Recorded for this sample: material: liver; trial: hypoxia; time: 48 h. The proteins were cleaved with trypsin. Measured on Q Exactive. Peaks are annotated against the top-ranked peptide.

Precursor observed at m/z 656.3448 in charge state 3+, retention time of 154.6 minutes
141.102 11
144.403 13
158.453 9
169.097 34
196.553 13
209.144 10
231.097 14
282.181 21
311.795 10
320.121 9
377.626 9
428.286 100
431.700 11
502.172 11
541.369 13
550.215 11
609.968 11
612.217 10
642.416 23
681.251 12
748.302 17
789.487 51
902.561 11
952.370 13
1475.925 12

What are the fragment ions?
y4 at 428.286; y7 at 789.487; PA internal at 169.097; y6 at 642.416; IPA internal at 282.181; TE internal at 231.097; b9 at 952.370; y5 at 541.369; b6 at 681.251; y8 at 902.561; PA-CO internal at 141.102; b5 at 550.215; b3 at 320.121

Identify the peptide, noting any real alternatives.
DGFTEMVGDLIFTIPAIK
Estimated confidence: confident, 99%

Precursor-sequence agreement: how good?
Against the calculated m/z of 656.3447, the error is +0.2 ppm.

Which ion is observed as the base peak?
That peak, m/z 428.286, is y4: the last 4 residues (PAIK), charge 1+.

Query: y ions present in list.
y4, y5, y6, y7 and y8.

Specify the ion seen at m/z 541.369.
The annotation at m/z 541.369 is y5, which stands for the last 5 residues (IPAIK), charge 1+.